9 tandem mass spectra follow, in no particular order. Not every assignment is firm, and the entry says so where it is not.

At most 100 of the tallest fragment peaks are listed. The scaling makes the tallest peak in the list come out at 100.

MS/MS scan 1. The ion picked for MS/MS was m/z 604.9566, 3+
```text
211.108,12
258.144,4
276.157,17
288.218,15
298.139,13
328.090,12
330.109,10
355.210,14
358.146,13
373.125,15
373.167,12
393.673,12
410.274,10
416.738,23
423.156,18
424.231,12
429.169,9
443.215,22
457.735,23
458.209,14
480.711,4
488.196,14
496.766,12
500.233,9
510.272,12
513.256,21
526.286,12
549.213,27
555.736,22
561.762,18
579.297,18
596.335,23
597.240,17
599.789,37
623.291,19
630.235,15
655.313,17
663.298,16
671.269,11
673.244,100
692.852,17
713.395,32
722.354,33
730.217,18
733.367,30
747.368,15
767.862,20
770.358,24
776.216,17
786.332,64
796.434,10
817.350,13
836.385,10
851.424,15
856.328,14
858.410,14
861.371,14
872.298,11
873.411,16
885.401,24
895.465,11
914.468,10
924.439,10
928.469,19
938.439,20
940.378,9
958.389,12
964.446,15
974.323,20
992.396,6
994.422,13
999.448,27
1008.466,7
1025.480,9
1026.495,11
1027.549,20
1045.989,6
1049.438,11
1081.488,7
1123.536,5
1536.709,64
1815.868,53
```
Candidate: M[Oxidation]LD[Dehydrated]AEDIVNTPKPDEK 85%
Modifications: oxidation on M1 and dehydration on D3
Error: -7.3 ppm
Explained intensity: 26%
Precursor neutral mass: 1811.848 Da
Identified fragments: 276.157 -> y_2 +EK, 713.395 -> y_6, 928.469 -> y_8 +NT, 1027.549 -> y_9 +V, 692.852 -> y_12^2 +EDI, 358.146 -> b_3 +M[Oxidation]LD[Dehydrated], 673.244 -> b_6 +AED, 786.332 -> b_7 +I, 885.401 -> b_8 +V, 999.448 -> b_9 +N, 258.144 -> y_2-H2O, 373.167 -> y_3-H2O, 796.434 -> y_7-H2O, 767.862 -> y_14-H2O^2

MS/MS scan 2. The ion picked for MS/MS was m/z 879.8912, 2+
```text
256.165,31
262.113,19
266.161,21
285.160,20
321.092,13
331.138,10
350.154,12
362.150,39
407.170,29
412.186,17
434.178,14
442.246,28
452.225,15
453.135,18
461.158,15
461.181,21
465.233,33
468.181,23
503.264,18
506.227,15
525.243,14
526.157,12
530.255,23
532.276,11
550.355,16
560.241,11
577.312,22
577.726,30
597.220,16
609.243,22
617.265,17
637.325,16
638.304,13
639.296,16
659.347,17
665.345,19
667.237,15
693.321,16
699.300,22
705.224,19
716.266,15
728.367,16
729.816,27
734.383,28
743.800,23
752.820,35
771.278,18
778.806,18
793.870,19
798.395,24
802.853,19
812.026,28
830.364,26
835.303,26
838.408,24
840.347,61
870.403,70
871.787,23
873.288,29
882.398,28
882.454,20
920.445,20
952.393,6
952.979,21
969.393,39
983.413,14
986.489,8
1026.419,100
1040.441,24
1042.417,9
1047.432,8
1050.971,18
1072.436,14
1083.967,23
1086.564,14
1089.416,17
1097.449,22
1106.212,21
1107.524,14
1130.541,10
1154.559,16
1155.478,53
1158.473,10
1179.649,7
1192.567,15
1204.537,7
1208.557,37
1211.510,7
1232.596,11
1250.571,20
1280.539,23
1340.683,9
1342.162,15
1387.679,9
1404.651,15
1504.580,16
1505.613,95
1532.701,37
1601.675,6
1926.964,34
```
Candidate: GVVWYQGESN[Deamidated]ADYNR 65%
Precursor neutral mass: 1757.768 Da
Identified fragments: 452.225 -> y_3 +YNR, 840.347 -> y_7, 969.393 -> y_8 +E, 1026.419 -> y_9 +G, 256.165 -> b_3 +GVV, 442.246 -> b_4 +W, 743.800 -> y_12-NH3^2

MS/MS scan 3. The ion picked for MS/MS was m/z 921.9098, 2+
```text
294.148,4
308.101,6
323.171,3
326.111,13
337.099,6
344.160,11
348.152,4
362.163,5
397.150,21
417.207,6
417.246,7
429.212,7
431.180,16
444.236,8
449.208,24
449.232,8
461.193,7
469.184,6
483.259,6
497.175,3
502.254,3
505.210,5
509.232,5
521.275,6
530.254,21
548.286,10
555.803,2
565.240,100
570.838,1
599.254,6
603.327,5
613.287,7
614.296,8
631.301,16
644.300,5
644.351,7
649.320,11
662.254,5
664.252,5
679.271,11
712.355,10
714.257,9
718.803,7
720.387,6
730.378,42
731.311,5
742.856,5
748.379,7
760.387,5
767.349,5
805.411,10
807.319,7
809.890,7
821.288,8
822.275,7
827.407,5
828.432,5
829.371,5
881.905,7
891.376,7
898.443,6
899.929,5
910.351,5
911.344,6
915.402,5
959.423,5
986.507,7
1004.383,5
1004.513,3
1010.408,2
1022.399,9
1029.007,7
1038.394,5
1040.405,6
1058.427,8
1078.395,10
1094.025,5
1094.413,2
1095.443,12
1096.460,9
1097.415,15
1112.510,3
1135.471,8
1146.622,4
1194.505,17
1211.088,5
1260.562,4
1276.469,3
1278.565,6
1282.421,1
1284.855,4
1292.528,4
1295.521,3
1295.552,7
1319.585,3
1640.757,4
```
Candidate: SPYTVTVGQAC[Carbamidomethyl]NPAAC[Trioxidation]R 85%
Modifications: carbamidomethylation on C11 and trioxidation on C16
Error: +0.8 ppm
Explained intensity: 47%
Precursor neutral mass: 1841.805 Da
Identified fragments: 326.111 -> y_2 +C[Trioxidation]R, 397.150 -> y_3 +A, 565.240 -> y_5 +PA, 679.271 -> y_6 +N, 910.351 -> y_8 +AC[Carbamidomethyl], 1038.394 -> y_9 +Q, 1095.443 -> y_10 +G, 1194.505 -> y_11 +V, 1295.552 -> y_12 +T, 348.152 -> b_3 +SPY, 449.208 -> b_4 +T, 649.320 -> b_6 +VT, 748.379 -> b_7 +V, 805.411 -> b_8 +G, 1004.513 -> b_10 +QA, 1278.565 -> b_12 +C[Carbamidomethyl]N, 308.101 -> y_2-H2O, 662.254 -> y_6-NH3, 822.275 -> y_7-NH3, 1078.395 -> y_10-NH3, 530.254 -> b_5-H2O, 631.301 -> b_6-H2O, 730.378 -> b_7-H2O, 986.507 -> b_10-H2O, 1260.562 -> b_12-H2O

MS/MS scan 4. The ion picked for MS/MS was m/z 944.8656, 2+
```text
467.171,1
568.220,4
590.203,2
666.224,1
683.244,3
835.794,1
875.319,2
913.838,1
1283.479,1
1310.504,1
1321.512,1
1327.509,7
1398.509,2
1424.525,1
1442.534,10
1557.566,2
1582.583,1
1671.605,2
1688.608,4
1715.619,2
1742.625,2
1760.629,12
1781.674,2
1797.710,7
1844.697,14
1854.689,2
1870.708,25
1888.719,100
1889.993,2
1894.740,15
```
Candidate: TVMDDFAQFLDTC[Carbamidomethyl]C[Carbamidomethyl]K with a calcium ion in place of two protons (+37.947 Da); the site is not settled 40%
Precursor neutral mass: 1887.717 Da
Identified fragments: 467.171 -> y_3 +C[Carbamidomethyl]C[Carbamidomethyl]K, 568.220 -> y_4 +T, 683.244 -> y_5 +D, 1442.534 -> y_11, 1557.566 -> y_12 +D, 1688.608 -> y_13 +M, 1321.512 -> b_11, 1582.583 -> b_13 +TC[Carbamidomethyl], 1742.625 -> b_14 +C[Carbamidomethyl], 666.224 -> y_5-NH3, 1424.525 -> y_11-H2O, 1671.605 -> y_13-NH3, 835.794 -> y_13-H2O^2, 1888.719 -> prec

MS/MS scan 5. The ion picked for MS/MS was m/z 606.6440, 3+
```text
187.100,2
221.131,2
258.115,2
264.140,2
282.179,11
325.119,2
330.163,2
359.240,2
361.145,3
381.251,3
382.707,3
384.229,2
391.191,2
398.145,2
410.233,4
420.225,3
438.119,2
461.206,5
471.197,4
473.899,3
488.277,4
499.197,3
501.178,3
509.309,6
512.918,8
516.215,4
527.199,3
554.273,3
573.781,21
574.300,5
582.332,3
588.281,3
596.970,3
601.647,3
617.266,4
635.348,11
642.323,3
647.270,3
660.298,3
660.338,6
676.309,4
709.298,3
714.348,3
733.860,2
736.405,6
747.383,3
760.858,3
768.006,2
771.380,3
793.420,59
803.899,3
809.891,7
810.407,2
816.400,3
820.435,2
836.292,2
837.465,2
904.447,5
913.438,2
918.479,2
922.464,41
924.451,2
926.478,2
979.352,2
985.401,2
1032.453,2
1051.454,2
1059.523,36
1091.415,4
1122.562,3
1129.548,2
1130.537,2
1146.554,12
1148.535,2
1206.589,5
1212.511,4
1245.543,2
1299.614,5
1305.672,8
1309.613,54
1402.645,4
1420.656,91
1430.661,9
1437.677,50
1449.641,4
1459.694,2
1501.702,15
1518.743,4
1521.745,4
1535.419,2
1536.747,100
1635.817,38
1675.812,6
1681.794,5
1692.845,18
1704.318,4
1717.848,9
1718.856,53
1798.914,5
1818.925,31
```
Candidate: [Delta:H(2)C(2)]-VGVVQYSHEGTFEAIR 75%
Precursor neutral mass: 1816.910 Da
Identified fragments: 359.240 -> y_3 +AIR, 635.348 -> y_5 +FE, 736.405 -> y_6 +T, 793.420 -> y_7 +G, 922.464 -> y_8 +E, 1059.523 -> y_9 +H, 1146.554 -> y_10 +S, 573.781 -> y_10^2, 1309.613 -> y_11 +Y, 1437.677 -> y_12 +Q, 1536.747 -> y_13 +V, 512.918 -> y_13^3, 1635.817 -> y_14 +V, 1692.845 -> y_15 +G, 282.179 -> b_3 +[Delta:H(2)C(2)]-VGV, 381.251 -> b_4 +V, 509.309 -> b_5 +Q, 1459.694 -> b_13, 904.447 -> y_8-H2O, 1420.656 -> y_12-NH3, 1518.743 -> y_13-H2O, 809.891 -> y_14-NH3^2, 1675.812 -> y_15-NH3

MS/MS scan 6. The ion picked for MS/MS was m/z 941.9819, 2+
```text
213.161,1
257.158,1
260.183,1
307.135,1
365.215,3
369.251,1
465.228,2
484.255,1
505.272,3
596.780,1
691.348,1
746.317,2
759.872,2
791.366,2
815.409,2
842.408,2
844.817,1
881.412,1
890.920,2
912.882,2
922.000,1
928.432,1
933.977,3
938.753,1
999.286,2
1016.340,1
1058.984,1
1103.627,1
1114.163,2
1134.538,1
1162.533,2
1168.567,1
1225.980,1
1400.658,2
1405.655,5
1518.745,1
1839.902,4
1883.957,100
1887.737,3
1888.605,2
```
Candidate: LAALNPESNTSGLDIFAK and a sodium ion in place of a proton (+21.982 Da), position not fixed by the fragments 40%
Precursor neutral mass: 1881.949 Da
Identified fragments: 365.215 -> y_3 +FAK, 1400.658 -> y_13, 369.251 -> b_4, 1405.655 -> b_14, 1518.745 -> b_15 +I

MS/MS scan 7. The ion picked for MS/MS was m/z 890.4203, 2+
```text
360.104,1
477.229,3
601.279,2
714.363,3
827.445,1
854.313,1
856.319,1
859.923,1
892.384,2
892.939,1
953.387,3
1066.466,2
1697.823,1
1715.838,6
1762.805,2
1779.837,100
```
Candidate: KLEDDILVM[Oxidation]DDQN[Deamidated]SK 65% / KLEDDILVM[Oxidation]DDQ[Deamidated]NSK 25%
The site of the modification is ambiguous.
Precursor neutral mass: 1778.826 Da
Identified fragments (first sequence): 477.229 -> y_4, 854.313 -> y_7 +M[Oxidation]DD, 953.387 -> y_8 +V, 1066.466 -> y_9 +L, 601.279 -> b_5, 714.363 -> b_6 +I, 827.445 -> b_7 +L

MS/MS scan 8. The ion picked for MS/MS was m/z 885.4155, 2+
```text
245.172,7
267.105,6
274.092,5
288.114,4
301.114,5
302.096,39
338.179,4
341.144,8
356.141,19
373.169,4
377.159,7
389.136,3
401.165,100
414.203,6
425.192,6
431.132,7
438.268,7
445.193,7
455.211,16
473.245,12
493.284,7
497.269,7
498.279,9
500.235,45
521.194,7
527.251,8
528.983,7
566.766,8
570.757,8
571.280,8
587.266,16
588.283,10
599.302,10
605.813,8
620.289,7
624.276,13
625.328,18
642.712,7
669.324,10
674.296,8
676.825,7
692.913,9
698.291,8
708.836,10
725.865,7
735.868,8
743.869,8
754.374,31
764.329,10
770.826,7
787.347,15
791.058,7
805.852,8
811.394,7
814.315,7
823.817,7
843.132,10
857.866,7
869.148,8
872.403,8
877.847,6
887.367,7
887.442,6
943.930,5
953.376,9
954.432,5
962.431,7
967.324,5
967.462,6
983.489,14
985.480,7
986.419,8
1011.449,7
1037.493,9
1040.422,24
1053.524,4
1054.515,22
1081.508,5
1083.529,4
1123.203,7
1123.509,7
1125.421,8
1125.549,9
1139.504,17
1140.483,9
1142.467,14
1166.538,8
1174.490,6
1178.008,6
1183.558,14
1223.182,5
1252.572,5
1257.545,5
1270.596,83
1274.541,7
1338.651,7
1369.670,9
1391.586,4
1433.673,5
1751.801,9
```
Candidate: DGEVVSEATQQ[Deamidated]QHEVL 95%
Modifications: deamidation on Q11
Error: +2.8 ppm
Explained intensity: 42%
Precursor neutral mass: 1768.816 Da
Identified fragments: 497.269 -> y_4, 625.328 -> y_5 +Q, 754.374 -> y_6 +Q[Deamidated], 983.489 -> y_8 +TQ, 1054.515 -> y_9 +A, 1183.558 -> y_10 +E, 1270.596 -> y_11 +S, 1369.670 -> y_12 +V, 302.096 -> b_3 +DGE, 401.165 -> b_4 +V, 500.235 -> b_5 +V, 587.266 -> b_6 +S, 787.347 -> b_8 +EA, 1037.493 -> y_9-NH3, 1166.538 -> y_10-NH3, 1252.572 -> y_11-H2O, 676.825 -> y_12-NH3^2, 725.865 -> y_13-H2O^2, 698.291 -> b_7-H2O, 373.169 -> a_4

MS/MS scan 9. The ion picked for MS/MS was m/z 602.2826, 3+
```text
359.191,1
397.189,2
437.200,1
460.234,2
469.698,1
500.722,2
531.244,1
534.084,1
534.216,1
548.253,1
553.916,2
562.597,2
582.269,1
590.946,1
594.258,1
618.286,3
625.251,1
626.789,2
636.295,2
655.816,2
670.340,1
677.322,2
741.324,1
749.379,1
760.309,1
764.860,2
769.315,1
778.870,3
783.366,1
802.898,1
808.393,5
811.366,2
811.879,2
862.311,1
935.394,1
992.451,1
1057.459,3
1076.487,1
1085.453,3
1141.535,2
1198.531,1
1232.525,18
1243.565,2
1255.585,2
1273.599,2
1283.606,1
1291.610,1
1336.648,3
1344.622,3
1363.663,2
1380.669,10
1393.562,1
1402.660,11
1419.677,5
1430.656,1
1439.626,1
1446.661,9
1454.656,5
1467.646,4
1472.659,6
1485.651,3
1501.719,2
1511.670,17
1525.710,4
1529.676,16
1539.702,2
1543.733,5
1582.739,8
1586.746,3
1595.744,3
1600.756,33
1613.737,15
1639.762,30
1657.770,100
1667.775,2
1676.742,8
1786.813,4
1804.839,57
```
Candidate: FGGYAQSGLLAEITPDK with a calcium ion in place of two protons (+37.947 Da) (unlocalised) 60%
Precursor neutral mass: 1803.826 Da
Identified fragments: 359.191 -> y_3 +PDK, 460.234 -> y_4 +T, 811.366 -> y_7 +AE[Cation:Ca]I, 1380.669 -> y_13, 1600.756 -> y_15 +GY, 1657.770 -> y_16 +G, 1232.525 -> b_12, 1446.661 -> b_14 +IT, 1543.733 -> b_15 +P, 1291.610 -> y_12-H2O, 1363.663 -> y_13-NH3, 1582.739 -> y_15-H2O, 1639.762 -> y_16-H2O, 1525.710 -> b_15-H2O, 1804.839 -> prec

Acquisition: Material from Mus musculus was analysed. The proteins underwent trypsin digestion. Spectrometer: timsTOF Pro. Note that fragments of known charge are reported as if singly charged.